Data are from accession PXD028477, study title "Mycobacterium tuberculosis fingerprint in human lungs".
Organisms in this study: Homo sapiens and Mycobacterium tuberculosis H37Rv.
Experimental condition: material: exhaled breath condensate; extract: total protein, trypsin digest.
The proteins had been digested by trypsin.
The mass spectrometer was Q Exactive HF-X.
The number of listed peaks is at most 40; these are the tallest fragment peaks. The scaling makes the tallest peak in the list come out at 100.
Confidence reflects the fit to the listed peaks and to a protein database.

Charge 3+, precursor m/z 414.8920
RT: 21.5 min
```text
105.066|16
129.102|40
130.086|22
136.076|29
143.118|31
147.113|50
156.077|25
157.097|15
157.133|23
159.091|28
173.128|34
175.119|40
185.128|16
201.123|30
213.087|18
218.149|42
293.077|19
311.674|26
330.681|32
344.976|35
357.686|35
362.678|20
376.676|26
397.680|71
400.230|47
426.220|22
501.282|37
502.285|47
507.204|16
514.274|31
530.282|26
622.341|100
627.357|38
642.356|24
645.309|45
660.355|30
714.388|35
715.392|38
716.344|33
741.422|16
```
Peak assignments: 129.102 a2, 136.076 Y immonium, 157.097 b2, 175.119 y1, 311.674 y6 2+, 426.220 y4, 622.341 y6
Ranking:
- VGSTYIPVGHGR | probable, 90%
Mods: none; Theoretical neutral mass: 1241.6517 Da; Mass error: +2.0 ppm; Explained intensity: 21%; Bond coverage: 4 of 11; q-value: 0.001; From protein: Bifunctional lipase/adenylate cyclase LipJ (lipJ, O07732); Residues: 234-245; Organism: Mycobacterium tuberculosis; Precursor neutral mass: 1241.654 Da